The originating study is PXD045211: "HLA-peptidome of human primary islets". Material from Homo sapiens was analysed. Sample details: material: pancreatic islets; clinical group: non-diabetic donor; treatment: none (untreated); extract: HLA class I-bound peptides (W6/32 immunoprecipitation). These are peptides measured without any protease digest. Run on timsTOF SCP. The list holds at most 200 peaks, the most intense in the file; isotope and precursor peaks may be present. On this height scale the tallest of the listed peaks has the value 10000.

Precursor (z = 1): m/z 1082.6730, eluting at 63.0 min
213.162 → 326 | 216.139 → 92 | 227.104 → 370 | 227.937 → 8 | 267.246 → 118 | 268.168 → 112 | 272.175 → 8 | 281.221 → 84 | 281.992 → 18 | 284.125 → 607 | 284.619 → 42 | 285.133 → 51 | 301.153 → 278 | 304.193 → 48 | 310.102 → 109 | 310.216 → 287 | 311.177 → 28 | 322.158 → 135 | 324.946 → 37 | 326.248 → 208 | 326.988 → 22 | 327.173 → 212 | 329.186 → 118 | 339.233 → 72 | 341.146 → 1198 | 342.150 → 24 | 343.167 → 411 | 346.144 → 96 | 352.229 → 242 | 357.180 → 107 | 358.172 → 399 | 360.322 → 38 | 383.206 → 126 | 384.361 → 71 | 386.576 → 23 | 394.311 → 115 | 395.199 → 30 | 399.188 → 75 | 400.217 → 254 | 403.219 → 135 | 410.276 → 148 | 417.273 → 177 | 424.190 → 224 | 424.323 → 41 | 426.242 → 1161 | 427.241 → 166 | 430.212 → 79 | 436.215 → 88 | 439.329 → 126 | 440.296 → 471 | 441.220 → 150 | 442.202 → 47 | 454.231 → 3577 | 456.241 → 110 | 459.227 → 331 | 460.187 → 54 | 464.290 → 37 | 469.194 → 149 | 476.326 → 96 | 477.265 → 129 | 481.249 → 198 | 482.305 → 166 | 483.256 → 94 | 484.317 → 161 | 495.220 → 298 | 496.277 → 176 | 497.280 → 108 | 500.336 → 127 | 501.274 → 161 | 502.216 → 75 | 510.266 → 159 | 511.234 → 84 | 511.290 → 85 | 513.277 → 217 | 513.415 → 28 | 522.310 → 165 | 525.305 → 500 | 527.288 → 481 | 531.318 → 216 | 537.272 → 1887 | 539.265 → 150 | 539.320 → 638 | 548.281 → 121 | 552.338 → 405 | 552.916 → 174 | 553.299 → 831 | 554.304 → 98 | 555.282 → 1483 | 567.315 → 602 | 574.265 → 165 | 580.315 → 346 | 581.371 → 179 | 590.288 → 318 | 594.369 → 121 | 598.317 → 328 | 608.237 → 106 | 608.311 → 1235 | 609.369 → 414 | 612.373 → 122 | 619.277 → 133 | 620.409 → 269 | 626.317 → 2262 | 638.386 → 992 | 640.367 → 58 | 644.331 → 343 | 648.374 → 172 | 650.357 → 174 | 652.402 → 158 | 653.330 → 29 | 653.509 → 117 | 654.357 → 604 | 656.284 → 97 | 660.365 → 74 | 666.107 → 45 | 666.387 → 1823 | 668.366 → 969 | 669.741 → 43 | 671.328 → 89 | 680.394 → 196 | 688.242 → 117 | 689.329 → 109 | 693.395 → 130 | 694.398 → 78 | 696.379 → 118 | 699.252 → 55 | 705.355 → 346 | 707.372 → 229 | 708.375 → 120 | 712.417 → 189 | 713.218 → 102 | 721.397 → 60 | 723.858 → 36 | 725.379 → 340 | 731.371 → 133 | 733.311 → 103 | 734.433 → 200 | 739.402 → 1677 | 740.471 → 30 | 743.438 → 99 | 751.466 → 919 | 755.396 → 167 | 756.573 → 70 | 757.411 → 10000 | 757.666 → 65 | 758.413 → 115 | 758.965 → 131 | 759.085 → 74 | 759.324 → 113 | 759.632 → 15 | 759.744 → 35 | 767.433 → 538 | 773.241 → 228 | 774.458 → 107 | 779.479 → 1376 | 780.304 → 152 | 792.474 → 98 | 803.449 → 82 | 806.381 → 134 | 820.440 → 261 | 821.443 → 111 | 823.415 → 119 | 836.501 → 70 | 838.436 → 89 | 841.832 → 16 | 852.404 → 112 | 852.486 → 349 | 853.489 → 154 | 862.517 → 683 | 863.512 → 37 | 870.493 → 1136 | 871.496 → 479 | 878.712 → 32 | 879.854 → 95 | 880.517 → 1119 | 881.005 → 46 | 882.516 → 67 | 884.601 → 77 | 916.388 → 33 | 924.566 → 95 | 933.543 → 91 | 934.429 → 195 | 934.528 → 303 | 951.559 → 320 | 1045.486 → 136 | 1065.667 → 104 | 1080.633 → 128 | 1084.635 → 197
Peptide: VLLPEGGITAI
Confidence in the match: 90%
Molecular formula: C50H87N11O15
Bond coverage: 9 of 10
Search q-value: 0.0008
Organism: Homo sapiens
Measured neutral mass: 1081.666 Da
Order taken from the database: V1-L2
Matched peaks: y3 (304.193) | y4 (417.273) | y6 (531.318) | y7 (660.365) | y8 (757.411) | y9 (870.493) | b2 (213.162) | b3 (326.248) | b5 (552.338) | b6 (609.369) | b7 (666.387) | b8 (779.479) | b9 (880.517) | b10 (951.559) | y8-H2O (739.402) | y9-H2O (852.486) | b7-H2O (648.374) | b9-H2O (862.517) | b10-H2O (933.543) | a6 (581.371) | a7 (638.386) | int. PEG (284.125) | int. GGIT (329.186) | int. PEGG (341.146) | int. EGGI (357.180) | int. PEGGI (454.231) | int. PEGGIT (555.282) | int. PEG M+1 (285.133) | int. PEGG M+1 (342.150) | y8 M+1 (758.413) | y9-H2O M+1 (853.489) | b9-H2O M+1 (863.512) | y9 M+1 (871.496)